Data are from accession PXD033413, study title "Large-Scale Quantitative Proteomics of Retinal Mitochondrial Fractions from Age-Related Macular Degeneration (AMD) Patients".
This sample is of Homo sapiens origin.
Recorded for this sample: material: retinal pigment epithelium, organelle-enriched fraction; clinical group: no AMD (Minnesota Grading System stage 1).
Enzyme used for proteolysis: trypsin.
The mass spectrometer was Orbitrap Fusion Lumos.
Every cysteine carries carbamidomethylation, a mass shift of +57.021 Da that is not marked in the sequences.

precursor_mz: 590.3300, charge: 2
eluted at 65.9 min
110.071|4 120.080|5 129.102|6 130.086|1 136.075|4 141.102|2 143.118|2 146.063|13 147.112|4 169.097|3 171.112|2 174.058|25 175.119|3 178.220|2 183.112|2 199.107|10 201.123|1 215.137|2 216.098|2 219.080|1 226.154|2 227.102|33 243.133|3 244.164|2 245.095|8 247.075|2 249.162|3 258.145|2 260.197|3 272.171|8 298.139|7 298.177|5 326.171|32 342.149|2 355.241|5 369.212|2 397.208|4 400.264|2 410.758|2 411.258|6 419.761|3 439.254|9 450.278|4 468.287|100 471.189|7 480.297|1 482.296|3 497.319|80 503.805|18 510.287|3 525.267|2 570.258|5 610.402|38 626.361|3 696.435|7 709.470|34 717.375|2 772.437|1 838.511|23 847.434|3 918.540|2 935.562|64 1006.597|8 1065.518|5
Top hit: [Acetyl]-MAPEVLPKPR 0.99
Mods: acetylation on the N-terminus | Theoretical neutral mass: 1178.6482 Da | Precursor error: -2.3 ppm | Explained intensity: 85%
Peak identities: 141.102: int. AP-CO | 146.063: a1 | 169.097: int. AP | 174.058: b1 | 175.119: y1 | 199.107: int. PE-CO | 226.154: int. PK | 227.102: int. PE | 245.095: b2 | 272.171: y2 | 298.139: int. APE | 326.171: int. PEV | 342.149: b3 | 355.241: y6²⁺ | 397.208: int. APEV | 400.264: y3 | 410.758: y7-H2O²⁺ | 419.761: y7²⁺ | 439.254: int. PEVL | 468.287: y8²⁺ | 471.189: b4 | 480.297: y4-NH3 | 497.319: y4 | 503.805: y9²⁺ | 570.258: b5 | 610.402: y5 | 709.470: y6 | 838.511: y7 | 918.540: y8-NH3 | 935.562: y8 | 1006.597: y9